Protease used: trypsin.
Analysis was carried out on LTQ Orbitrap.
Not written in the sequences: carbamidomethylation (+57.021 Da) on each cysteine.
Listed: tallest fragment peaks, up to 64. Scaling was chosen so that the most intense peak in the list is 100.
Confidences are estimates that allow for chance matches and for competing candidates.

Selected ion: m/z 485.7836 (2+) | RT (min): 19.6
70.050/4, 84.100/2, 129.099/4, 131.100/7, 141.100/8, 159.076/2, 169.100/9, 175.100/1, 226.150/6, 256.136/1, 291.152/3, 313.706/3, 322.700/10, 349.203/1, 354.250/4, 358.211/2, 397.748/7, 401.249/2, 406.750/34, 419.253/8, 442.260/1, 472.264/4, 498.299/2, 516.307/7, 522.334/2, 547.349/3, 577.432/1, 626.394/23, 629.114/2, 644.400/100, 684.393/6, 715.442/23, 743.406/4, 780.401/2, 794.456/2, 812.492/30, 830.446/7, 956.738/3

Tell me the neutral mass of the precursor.
Subtract 1.00728 from the m/z and multiply the result by 2: 969.553 Da.

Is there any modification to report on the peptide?
Modifications to report: none.

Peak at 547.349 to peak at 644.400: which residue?
The residue matching the gap of 97.051 is proline (P), residue mass 97.053.

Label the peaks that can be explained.
159.076 b2+ | 313.706 y6-H2O++ | 322.700 y6++ | 397.748 y8-H2O++ | 401.249 y4-H2O+ | 406.750 y8++ | 419.253 y4+ | 442.260 y9++ | 498.299 PKKGS internal | 522.334 PAPKK internal | 547.349 y5+ | 626.394 y6-H2O+ | 644.400 y6+ | 715.442 y7+ | 812.492 y8+

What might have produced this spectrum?
SAPAPKKGSK, near certain, 99%

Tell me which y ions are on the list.
y4, y5, y6, y7, y8 and y9.

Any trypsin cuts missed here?
2 missed, following K6 and K7.